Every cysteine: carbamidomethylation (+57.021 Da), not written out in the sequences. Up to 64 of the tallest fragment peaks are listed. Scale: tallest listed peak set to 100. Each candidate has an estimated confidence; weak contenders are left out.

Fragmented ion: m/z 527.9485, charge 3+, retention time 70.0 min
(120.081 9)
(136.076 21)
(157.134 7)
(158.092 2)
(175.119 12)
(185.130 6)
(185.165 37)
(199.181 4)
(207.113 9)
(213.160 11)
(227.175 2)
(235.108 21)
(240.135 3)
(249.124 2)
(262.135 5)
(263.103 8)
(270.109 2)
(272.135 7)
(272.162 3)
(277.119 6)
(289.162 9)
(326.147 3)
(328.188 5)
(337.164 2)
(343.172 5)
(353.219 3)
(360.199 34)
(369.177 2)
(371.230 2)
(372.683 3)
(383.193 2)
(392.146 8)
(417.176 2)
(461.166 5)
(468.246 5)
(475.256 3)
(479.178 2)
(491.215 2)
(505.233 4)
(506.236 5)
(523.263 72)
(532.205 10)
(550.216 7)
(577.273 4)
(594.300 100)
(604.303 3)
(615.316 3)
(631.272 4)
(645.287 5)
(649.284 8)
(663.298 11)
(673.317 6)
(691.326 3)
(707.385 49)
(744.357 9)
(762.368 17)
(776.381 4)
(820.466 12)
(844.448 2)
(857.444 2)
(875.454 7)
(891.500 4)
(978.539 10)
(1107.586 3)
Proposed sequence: VIDFESALLAYANR, 0.99
Modified residues: none | Molecular formula: C72H112N18O22 | Calculated mass: 1580.8199 Da | Precursor mass error: +2.4 ppm | Explained intensity: 86% | Cleavages seen: 12 of 13 | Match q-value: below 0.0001 | Source protein: ATP synthase subunit alpha (atpA, Q7NA92) | Protein positions: 464-477 | Precursor neutral mass: 1580.824 Da
Ion assignments: 175.119: y1, 289.162: y2, 360.199: y3, 523.263: y4, 262.135: y4²⁺, 594.300: y5, 707.385: y6, 820.466: y7, 891.500: y8, 978.539: y9, 1107.586: y10, 213.160: b2, 328.188: b3, 475.256: b4, 604.303: b5, 691.326: b6, 762.368: b7, 875.454: b8, 158.092: y1-NH3, 272.135: y2-NH3, 343.172: y3-NH3, 506.236: y4-NH3, 577.273: y5-NH3, 673.317: b6-H2O, 744.357: b7-H2O, 857.444: b8-H2O, 185.165: a2, 157.134: AL-CO internal, 185.130: AL internal, 199.181: LL-CO internal, 207.113: AY-CO internal, 227.175: LL internal, 235.108: AY internal, 249.124: FE-CO internal, 263.103: DF internal, 272.162: SAL internal, 277.119: FE internal, 392.146: DFE internal, 479.178: DFES internal, 505.233: IDFE internal, 120.081: immonium F, 136.076: immonium Y

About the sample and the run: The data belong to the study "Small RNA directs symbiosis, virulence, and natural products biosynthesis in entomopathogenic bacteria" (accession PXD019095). The sample originates from Photorhabdus laumondii. The digesting enzyme was trypsin. The instrument used was Q Exactive.